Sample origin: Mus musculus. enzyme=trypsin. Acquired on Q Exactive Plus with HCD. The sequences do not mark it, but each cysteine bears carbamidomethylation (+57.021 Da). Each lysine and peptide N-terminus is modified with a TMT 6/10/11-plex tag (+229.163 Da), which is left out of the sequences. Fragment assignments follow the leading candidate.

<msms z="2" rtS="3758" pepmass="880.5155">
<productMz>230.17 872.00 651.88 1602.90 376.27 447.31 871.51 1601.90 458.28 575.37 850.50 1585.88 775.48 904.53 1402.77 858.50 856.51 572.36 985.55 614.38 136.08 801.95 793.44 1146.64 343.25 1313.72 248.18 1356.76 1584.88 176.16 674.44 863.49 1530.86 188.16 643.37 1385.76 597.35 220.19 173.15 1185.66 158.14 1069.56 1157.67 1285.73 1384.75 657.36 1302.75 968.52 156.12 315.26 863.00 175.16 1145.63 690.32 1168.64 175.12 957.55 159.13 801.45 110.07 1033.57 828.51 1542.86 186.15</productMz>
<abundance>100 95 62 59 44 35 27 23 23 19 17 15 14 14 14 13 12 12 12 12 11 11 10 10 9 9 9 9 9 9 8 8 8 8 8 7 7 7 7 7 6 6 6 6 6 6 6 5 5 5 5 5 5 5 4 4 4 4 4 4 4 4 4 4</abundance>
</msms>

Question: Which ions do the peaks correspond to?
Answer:
- 376.27: y1
- 447.31: y2
- 575.37: y3
- 674.44: y4
- 775.48: y5
- 904.53: y6
- 1033.57: y7
- 1146.64: y8
- 1302.75: y9
- 651.88: y9²⁺
- 343.25: b1
- 458.28: b2
- 614.38: b3
- 856.51: b5
- 985.55: b6
- 1185.66: b8
- 1313.72: b9
- 657.36: b9²⁺
- 1384.75: b10
- 1285.73: y9-NH3
- 643.37: y9-NH3²⁺
- 597.35: b3-NH3
- 968.52: b6-NH3
- 1069.56: b7-NH3
- 1168.64: b8-NH3
- 315.26: a1
- 828.51: a5
- 957.55: a6
- 1157.67: a8
- 1356.76: a10
- 871.51: prec-H2O²⁺
- 872.00: prec-NH3²⁺
- 230.17: intact tag
- 1385.76: b10 M+1

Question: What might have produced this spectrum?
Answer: LDRLEETVQAK
Confidence: very high, 99%